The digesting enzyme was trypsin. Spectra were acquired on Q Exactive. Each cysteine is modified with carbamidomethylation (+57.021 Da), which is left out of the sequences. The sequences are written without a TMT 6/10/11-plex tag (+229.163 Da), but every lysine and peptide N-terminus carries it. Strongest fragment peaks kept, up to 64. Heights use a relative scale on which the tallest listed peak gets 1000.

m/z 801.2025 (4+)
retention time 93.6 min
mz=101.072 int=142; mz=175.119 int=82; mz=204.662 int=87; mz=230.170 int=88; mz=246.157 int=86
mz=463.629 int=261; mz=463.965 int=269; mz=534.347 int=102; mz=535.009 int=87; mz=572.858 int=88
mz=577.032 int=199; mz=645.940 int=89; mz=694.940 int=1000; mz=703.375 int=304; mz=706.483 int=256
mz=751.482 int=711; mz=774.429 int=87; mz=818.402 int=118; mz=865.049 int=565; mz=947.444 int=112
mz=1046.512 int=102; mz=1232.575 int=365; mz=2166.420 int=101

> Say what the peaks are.
ion	m/z
y1 +R	175.119
y2 +A	246.157
y6	703.375
y7 +D	818.402
y8 +E	947.444
y9 +V	1046.512
y11 +GE	1232.575
b6^2	694.940
b6^3	463.629
b7^2 +L	751.482
b8^3 +V	534.347
b9^2 +Q	865.049
b9^3	577.032
Imm-Q	101.072
cleaved tag	230.170
b6^3 isotope	463.965

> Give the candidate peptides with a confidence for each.
KKLESDLVQIQGEVEDTVQEAR - firm

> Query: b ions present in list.
b6, b7, b8 and b9.

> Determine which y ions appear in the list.
y1, y2, y6, y7, y8, y9 and y11.